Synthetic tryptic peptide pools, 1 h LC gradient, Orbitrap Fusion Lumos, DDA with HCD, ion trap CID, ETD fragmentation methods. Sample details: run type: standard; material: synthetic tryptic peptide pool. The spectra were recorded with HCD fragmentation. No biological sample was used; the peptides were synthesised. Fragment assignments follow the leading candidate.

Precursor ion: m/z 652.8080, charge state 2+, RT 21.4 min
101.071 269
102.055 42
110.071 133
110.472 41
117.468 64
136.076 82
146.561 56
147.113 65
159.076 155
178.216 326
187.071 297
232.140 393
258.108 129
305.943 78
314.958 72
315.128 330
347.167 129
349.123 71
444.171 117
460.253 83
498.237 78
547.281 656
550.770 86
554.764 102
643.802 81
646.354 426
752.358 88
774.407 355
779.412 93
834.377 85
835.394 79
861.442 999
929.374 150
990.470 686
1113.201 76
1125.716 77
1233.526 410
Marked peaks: 101.071 is immonium Q; 102.055 is immonium E; 159.076 is a2; 187.071 is b2; 232.140 is y2; 258.108 is internal QE; 315.128 is b3; 347.167 is y3; 444.171 is b4; 460.253 is y4; 547.281 is y5; 550.770 is y10-H2O++; 643.802 is p-H2O++; 646.354 is y6; 774.407 is y7; 861.442 is y8; 990.470 is y9
What it could be:
  DAQESQVSLDGR - high, 99%
Molecular formula: C51H85N17O23 | Calculated monoisotopic mass: 1303.6004 Da | Precursor error: +0.8 ppm | Explained intensity: 70% | Backbone bonds with an ion: 9 of 11 | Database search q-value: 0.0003 | Neutral mass: 1303.601 Da | Cleavage: one end was not made by the enzyme